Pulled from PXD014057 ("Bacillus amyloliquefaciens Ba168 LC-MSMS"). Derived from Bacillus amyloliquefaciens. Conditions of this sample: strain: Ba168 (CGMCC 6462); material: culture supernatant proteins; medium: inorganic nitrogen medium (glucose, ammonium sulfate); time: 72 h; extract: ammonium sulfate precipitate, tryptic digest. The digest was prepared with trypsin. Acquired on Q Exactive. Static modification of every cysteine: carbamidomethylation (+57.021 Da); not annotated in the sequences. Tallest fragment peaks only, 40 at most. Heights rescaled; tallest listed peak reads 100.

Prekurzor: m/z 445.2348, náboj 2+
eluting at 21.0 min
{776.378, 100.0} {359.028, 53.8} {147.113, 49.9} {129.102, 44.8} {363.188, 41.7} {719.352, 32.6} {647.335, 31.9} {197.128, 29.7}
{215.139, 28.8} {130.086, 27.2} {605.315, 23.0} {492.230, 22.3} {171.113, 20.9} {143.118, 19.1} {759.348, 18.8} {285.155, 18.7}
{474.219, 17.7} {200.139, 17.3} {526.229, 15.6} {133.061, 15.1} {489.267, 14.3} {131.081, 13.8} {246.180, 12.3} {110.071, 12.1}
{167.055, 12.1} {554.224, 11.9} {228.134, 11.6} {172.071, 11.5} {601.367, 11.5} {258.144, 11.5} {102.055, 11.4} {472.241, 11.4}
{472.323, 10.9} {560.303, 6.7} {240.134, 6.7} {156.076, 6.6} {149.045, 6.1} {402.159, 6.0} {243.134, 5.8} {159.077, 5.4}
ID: LGNLESEK (very strong, 99%)
Modifications: none
Molecular formula: C37H64N10O15
Calculated monoisotopic mass: 888.4553 Da
Mass error: -0.2 ppm
Matched intensity: 65%
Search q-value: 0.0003
Source protein: Fumarate hydratase class II (fumC, A0AAP7N9L3)
Position in protein: 61-68
Species: Bacillus amyloliquefaciens
Peak labels:
- y1+, 147.113
- y3+, 363.188
- y4+, 492.230
- y5+, 605.315
- y6+, 719.352
- y7+, 776.378
- b2+, 171.113
- b3+, 285.155
- y1-H2O+, 129.102
- y1-NH3+, 130.086
- y2-H2O+, 258.144
- y4-H2O+, 474.219
- y7-NH3+, 759.348
- a2+, 143.118
- internal GN, 172.071
- internal NL-CO, 200.139
- internal LE-CO, 215.139
- internal NL, 228.134
- internal LE, 243.134
- immonium E, 102.055